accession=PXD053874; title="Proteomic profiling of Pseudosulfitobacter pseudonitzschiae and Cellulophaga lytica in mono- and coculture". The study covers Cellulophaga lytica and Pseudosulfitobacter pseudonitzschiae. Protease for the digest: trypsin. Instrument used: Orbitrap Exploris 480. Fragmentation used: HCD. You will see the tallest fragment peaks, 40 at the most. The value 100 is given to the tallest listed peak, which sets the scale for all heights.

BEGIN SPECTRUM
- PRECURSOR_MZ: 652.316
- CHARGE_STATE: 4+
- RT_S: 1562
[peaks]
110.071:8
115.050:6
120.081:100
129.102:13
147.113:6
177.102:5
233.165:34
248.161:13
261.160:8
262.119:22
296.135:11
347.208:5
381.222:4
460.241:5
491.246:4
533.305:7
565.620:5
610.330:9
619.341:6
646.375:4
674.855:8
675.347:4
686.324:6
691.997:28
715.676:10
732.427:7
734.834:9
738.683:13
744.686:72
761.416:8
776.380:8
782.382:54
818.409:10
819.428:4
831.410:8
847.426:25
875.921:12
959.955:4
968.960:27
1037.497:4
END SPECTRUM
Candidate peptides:
1. GGFISAHWDGTEETEEKIKNETK: 99%
PTMs: none | Chemical formula: C113H172N30O41 | Calculated mass: 2605.2296 Da | Bond coverage: 15 of 22 | Protein match: Proline--tRNA ligase (proS, F0RGD6) | Taxon: Cellulophaga lytica
Annotation:
ion	m/z
y1	147.11
y2	248.16
y4	491.25
y5	619.34
y6	732.43
y10²⁺	610.33
y11²⁺	674.86
y14²⁺	818.41
y15²⁺	875.92
y16²⁺	968.96
y17²⁺	1037.50
y17³⁺	692.00
y18³⁺	715.68
y19³⁺	744.69
y20³⁺	782.38
y21³⁺	831.41
b2	115.05
b3	262.12
y1-H2O	129.10
y16-H2O²⁺	959.96
internal FI-CO	233.17
internal FI	261.16
internal SAH	296.14
Imm-H	110.07
Imm-F	120.08